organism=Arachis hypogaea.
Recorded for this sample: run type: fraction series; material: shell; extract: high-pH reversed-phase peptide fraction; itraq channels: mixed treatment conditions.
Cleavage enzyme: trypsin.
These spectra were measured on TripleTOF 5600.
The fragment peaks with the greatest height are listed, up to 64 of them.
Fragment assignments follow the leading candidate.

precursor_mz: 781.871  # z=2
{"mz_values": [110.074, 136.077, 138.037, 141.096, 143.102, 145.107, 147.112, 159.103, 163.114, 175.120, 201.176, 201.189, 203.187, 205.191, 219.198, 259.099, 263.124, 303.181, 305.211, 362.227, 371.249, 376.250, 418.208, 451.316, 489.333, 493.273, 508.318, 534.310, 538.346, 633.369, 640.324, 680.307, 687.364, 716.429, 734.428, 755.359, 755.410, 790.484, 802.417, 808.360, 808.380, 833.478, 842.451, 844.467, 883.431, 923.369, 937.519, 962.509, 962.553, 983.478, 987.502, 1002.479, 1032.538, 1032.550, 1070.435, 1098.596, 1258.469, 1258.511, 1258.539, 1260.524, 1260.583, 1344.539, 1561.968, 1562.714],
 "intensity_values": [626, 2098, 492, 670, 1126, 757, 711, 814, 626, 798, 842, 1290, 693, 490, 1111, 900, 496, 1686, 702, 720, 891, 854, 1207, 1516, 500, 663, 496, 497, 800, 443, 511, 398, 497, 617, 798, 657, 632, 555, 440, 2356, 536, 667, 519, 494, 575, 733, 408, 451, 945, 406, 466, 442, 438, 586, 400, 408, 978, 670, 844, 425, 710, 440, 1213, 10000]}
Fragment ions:
| m/z | ion |
|---|---|
| 175.120 | y1+ +R |
| 303.181 | y3+ +AG |
| 418.208 | y4+ +N(deam) |
| 680.307 | y6+ +FD |
| 808.360 | y8+ +GA |
| 923.369 | y9+ +D |
| 1070.435 | y10+ +F |
| 362.227 | b1+ +(itraq8)-G |
| 493.273 | b2+ +M |
| 755.359 | b4+ +FD |
| 883.431 | b6+ +GA |
| 1562.714 | parent+ |
| 305.211 | tag ion |
Potential peptides:
  (itraq8)-GMFDGAFDN(deam)AGR (confident, 99%)
Modifications: an iTRAQ 8-plex tag on the N-terminus and deamidation on N9 | Backbone bonds with an ion: 8 of 11 | Residues the ladder does not order: G5-A6, F7-D8, A10-G11